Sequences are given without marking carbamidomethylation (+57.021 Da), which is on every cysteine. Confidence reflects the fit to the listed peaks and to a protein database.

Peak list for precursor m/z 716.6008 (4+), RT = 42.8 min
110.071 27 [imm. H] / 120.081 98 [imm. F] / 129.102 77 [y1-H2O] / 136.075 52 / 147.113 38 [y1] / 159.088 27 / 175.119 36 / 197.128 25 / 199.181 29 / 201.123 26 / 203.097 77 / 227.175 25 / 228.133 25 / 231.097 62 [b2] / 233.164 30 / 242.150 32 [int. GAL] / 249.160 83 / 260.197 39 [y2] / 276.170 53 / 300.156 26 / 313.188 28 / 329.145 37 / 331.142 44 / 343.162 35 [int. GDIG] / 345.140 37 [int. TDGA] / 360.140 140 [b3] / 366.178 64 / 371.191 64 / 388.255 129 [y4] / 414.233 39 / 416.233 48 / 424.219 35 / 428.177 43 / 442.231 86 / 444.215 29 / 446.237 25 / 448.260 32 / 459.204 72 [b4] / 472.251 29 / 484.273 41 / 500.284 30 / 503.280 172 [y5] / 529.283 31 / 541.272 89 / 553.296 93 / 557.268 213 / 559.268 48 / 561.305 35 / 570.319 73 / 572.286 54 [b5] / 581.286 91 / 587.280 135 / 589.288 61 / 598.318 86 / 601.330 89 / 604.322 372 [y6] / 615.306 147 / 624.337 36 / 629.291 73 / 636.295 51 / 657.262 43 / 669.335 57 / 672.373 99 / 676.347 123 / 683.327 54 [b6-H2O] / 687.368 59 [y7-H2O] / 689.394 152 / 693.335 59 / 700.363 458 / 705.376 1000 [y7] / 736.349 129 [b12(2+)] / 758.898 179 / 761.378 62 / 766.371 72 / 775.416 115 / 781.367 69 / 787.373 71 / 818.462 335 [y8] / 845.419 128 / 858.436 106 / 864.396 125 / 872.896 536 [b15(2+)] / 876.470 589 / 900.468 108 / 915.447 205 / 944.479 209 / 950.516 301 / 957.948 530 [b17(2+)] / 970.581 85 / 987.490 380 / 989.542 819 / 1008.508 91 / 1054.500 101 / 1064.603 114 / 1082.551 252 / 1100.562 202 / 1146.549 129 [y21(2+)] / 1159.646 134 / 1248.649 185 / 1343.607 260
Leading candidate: TEEVLEKDGWFHTGDIGMITTDGALK - almost certain, 99%
Formula: C126H195N31O43S | Matched intensity: 33% | Cleavages seen: 14 of 25 | Source protein: Long-chain-fatty-acid--CoA ligase (PPAR00522_LOCUS1212, A0A7S0UJY6) | Neutral mass: 2862.374 Da | Stretches of unproven order: T1-E2, E6-H12, T13-D15, I16-G17, G23-A24

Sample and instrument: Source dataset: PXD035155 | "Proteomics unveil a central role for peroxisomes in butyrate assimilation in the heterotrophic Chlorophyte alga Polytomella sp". The sample was taken from Polytomella sp. SAG 198.80. The sample was digested using trypsin. Instrument for these spectra: Q Exactive HF.